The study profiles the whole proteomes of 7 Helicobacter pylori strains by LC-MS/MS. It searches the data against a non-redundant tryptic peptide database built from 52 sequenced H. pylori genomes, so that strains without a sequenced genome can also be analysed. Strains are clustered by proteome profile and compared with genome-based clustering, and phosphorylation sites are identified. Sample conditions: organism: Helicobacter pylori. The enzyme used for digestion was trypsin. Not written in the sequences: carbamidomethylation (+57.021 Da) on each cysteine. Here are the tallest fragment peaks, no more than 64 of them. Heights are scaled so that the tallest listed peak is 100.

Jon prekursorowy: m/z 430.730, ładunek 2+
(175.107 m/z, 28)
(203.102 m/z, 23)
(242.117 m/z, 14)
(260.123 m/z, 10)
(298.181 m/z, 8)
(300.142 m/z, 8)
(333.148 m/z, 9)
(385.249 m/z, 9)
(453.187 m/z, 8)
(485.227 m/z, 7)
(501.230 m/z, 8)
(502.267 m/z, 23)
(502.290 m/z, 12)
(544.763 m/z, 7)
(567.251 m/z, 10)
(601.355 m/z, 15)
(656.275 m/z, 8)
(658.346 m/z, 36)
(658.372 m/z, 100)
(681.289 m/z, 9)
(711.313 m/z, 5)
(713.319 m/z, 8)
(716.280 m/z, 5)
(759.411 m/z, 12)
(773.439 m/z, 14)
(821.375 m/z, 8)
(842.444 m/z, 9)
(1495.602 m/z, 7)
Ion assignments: 502.267 [y4], 658.372 [y6 +GV], 759.411 [y7 +T], 203.102 [b2 +TT], 260.123 [b3 +G], 242.117 [b3-H2O], 175.107 [a2]
Peptide: TTGVNVNR [98%]
Formula: C34H61N13O13
Share of listed intensity explained: 50%
Measured neutral mass: 859.445 Da
Order taken from the database: N5-R8